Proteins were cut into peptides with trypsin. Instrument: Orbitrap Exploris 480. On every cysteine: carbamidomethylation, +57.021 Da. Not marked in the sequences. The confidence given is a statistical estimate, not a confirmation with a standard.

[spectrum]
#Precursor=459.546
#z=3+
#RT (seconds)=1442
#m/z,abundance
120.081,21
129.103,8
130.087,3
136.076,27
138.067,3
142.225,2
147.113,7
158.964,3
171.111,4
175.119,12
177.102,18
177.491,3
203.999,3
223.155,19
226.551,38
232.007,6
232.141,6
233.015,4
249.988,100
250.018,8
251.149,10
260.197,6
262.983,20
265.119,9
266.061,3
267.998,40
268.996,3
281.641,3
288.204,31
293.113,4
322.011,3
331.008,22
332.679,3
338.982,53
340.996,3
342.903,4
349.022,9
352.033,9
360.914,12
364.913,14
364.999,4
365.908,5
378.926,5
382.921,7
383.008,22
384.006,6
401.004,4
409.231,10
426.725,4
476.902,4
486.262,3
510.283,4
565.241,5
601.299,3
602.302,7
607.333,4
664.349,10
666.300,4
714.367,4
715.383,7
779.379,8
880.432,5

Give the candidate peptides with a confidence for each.
- GFYETDGPTPHR (confidence 99%)

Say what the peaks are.
120.081 is imm(F), 136.076 is imm(Y), 175.119 is y1, 177.102 is a2, 332.679 is y6^2, 409.231 is y3, 510.283 is y4, 607.333 is y5, 664.349 is y6, 779.379 is y7, 880.432 is y8

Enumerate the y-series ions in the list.
y1, y3, y4, y5, y6, y7 and y8.

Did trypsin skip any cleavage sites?
No.

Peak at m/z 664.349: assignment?
For m/z 664.349, the assignment is y6: the last 6 residues (GPTPHR), charge 1+.

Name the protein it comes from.
Clavaminate synthase-like protein (DAEQUDRAFT_665462, A0A165S874, Daedalea quercina), residues 171 to 182 (shared; other genes: 1).